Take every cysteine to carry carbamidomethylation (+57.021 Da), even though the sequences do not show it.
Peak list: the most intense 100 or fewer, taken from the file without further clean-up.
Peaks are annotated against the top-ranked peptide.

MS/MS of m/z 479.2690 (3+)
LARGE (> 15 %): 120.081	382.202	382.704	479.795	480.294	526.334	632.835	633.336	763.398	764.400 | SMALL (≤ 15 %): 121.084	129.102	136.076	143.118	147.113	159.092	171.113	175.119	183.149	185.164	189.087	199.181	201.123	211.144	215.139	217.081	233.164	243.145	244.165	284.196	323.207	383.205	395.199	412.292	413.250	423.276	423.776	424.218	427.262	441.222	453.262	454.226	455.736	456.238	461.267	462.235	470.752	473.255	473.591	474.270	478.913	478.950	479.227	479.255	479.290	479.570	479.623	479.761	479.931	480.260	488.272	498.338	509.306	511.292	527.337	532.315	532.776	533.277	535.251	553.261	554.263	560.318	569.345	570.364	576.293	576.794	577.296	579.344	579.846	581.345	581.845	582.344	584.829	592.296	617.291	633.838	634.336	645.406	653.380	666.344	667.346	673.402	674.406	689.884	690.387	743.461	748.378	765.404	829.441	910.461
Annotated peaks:
m/z 147.113: y1
m/z 424.218: y3
m/z 553.261: y4
m/z 666.344: y5
m/z 763.398: y6
m/z 382.202: y6++
m/z 910.461: y7
m/z 455.736: y7++
m/z 243.145: b2
m/z 413.250: b4
m/z 526.334: b5
m/z 673.402: b6
m/z 129.102: y1-H2O
m/z 535.251: y4-H2O
m/z 509.306: b5-NH3
m/z 498.338: a5
m/z 645.406: a6
m/z 473.591: parent-NH3+++
m/z 143.118: internal-GL-CO
m/z 171.113: internal-GL
m/z 183.149: internal-PL-CO
m/z 211.144: internal-PL
m/z 284.196: internal-GLI
m/z 412.292: internal-KGLI
m/z 454.226: internal-PLEN
m/z 617.291: internal-PLENY
m/z 120.081: imm(F)
m/z 136.076: imm(Y)
m/z 121.084: imm(F) isotope
m/z 382.704: y6++ isotope
m/z 383.205: y6++ 2nd isotope
m/z 456.238: y7++ isotope
m/z 527.337: b5 isotope
m/z 554.263: y4 isotope
m/z 667.346: y5 isotope
m/z 674.406: b6 isotope
m/z 764.400: y6 isotope
m/z 765.404: y6 2nd isotope
Interpretation: NKGLIFPLENYK [near certain]
Matched intensity: 46%
Bonds covered: 8 of 11
Observed mass: 1434.785 Da

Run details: Sample details: run type: standard. Fragmentation = HCD. No biological sample was used; the peptides were synthesised.